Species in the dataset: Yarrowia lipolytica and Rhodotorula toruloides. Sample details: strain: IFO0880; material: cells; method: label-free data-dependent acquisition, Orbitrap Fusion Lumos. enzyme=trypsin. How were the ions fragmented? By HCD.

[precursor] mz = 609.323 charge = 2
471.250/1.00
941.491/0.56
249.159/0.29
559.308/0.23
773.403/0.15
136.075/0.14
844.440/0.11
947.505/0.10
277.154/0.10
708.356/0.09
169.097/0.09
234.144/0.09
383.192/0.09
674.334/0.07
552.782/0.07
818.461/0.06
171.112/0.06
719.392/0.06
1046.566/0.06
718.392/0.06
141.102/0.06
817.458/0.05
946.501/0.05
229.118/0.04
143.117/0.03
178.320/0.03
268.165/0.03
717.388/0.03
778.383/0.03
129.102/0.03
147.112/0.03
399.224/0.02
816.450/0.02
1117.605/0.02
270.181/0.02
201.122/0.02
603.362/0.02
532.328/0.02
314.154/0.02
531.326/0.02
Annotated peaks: 147.112 = y1 | 234.144 = y2 | 559.308 = y5 | 674.334 = y6 | 773.403 = y7 | 844.440 = y8 | 941.491 = y9 | 471.250 = y9++ | 552.782 = y10++ | 277.154 = b2 | 129.102 = y1-H2O | 249.159 = a2 | 141.102 = internal PA-CO | 143.117 = internal AV-CO | 169.097 = internal PA | 171.112 = internal AV | 201.122 = internal LD-CO | 229.118 = internal LD | 268.165 = internal PAV | 383.192 = internal PAVD | 136.075 = immonium Y
Peptide call: IYPAVDPLDSK
ID confidence: 99%
Formula: C56H88N12O18
Backbone bonds with an ion: 8 of 10
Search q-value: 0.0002
Measured neutral mass: 1216.631 Da
Termini: one end was not made by the enzyme
Residues whose order the peaks leave open: P7-D9